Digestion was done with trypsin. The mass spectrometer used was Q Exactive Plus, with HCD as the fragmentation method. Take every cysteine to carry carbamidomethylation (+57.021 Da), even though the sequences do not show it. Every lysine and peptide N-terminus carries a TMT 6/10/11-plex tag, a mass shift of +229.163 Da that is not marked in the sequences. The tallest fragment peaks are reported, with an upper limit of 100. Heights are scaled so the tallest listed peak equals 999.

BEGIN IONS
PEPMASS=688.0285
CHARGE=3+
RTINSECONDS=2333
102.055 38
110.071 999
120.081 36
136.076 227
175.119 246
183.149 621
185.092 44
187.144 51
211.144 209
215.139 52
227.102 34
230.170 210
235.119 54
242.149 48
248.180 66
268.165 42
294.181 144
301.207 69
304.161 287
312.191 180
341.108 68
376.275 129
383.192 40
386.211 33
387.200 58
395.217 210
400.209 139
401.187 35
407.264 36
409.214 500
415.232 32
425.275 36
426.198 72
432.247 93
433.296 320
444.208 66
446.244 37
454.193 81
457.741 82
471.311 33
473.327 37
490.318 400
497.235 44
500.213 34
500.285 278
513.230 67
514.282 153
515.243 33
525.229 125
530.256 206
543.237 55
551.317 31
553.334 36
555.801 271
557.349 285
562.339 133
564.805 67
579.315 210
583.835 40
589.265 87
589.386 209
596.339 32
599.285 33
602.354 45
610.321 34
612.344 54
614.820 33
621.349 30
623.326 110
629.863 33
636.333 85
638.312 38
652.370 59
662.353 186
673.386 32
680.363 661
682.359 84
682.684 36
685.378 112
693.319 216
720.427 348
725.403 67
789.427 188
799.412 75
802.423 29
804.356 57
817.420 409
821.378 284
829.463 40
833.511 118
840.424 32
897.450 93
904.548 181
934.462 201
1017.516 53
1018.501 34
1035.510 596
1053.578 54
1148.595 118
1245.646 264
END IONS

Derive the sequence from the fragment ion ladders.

The neutral mass calculated from the precursor m/z 688.0285 and charge 3+ is 2061.064 Da.

y ions read from the C-terminal end; the starting point is water plus a proton (19.018):
y1 175.119: +156.101 = R
y2 304.161: +129.042 = E
y4 530.256: +226.095 = a gap that may be E + P (this step gives no order)
y5 693.319: +163.063 = Y
y6 821.378: +128.059 = Q
y7 934.462: +113.084 = L/I
y8 1035.510: +101.048 = T
y9 1148.595: +113.085 = L/I
y10 1245.646: +97.051 = P
Between the last y ion and the whole peptide (MH+): 816.42 = an unresolved gap

b ions: N-terminus first, starting mass one proton (1.007):
b1 301.207: +300.200 = A with the terminal +229.16
b2 432.247: +131.040 = M
b3 579.315: +147.068 = F
b4 680.363: +101.048 = T
b5 817.420: +137.057 = H

Together the steps give AMFTHPLTLQY(226.095 Da)ER, with each open stretch written as its mass. L is written for L/I.

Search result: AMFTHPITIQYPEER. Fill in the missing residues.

PE weighs 226.095, for the gap of 226.095.
Calculated mass 2061.056 Da; observed 2061.064 Da.

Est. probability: 0.99
Peak identities:
m/z 175.119: y1
m/z 304.161: y2
m/z 530.256: y4
m/z 693.319: y5
m/z 821.378: y6
m/z 934.462: y7
m/z 1035.510: y8
m/z 1148.595: y9
m/z 1245.646: y10
m/z 623.326: y10^2+
m/z 301.207: b1
m/z 432.247: b2
m/z 579.315: b3
m/z 680.363: b4
m/z 817.420: b5
m/z 409.214: b5^2+
m/z 457.741: b6^2+
m/z 514.282: b7^2+
m/z 564.805: b8^2+
m/z 621.349: b9^2+
m/z 685.378: b10^2+
m/z 513.230: y4-NH3
m/z 804.356: y6-NH3
m/z 662.353: b4-H2O
m/z 799.412: b5-H2O
m/z 400.209: b5-H2O^2+
m/z 555.801: b8-H2O^2+
m/z 612.344: b9-H2O^2+
m/z 551.317: a3
m/z 652.370: a4
m/z 789.427: a5
m/z 183.149: internal PI-CO
m/z 187.144: internal IT-CO
m/z 211.144: internal PI
m/z 215.139: internal IT
m/z 227.102: internal PE
m/z 235.119: internal HP
m/z 242.149: internal IQ
m/z 294.181: internal PIT-H2O
m/z 312.191: internal PIT
m/z 425.275: internal PITI
m/z 553.334: internal PITIQ
m/z 102.055: immonium E
m/z 110.071: immonium H
m/z 120.081: immonium F
m/z 136.076: immonium Y
m/z 230.170: intact tag